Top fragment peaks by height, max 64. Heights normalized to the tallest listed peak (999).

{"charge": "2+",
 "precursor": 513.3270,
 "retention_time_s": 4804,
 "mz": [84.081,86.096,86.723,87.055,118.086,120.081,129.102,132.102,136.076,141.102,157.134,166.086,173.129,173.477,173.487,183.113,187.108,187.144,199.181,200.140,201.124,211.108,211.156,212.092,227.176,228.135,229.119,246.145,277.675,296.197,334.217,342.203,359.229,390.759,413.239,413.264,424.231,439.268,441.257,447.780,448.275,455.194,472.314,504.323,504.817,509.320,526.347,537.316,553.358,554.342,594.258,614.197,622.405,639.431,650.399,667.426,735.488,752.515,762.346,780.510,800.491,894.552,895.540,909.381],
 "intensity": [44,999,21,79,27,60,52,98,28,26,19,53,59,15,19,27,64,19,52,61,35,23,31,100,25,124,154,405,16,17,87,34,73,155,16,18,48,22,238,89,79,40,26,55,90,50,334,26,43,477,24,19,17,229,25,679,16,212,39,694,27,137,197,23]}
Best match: RNGLLLLNL (toss-up); or RVANILINL (toss-up)
More than one peptide fits the precursor and some of the fragments.
Ions assigned for the first candidate:
immonium L/I: 86.096
immonium N: 87.055
y1: 132.102
int(LL-CO): 199.181
int(LL): 227.176
y2-H2O: 228.135
y2-NH3: 229.119
y2: 246.145
b5(2+): 277.675
b6(2+): 334.217
y3-NH3: 342.203
y3: 359.229
b7(2+): 390.759
a4: 413.264
b4-NH3: 424.231
b8-NH3(2+): 439.268
b4: 441.257
b8(2+): 447.780
y4: 472.314
p-H2O(2+): 504.323
p-NH3(2+): 504.817
a5: 526.347
b5-NH3: 537.316
b5: 554.342
a6: 639.431
b6-NH3: 650.399
b6: 667.426
a7: 752.515
b7: 780.510
b8: 894.552

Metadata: The biological source of the sample is Homo sapiens. Recorded for this sample: run type: fraction series; strain: SK-N-MC expressing HLA-A*02:01; material: cells; health: Ewing sarcoma; treatment: interferon gamma; dose: 100 IU/mL; time: 24 h; extract: HLA class I peptides (bb7.2 immunoprecipitation); fraction: 1. No digest: the peptides were measured without adding a protease. The measurements used Orbitrap Fusion as the mass spectrometer and HCD for fragmentation.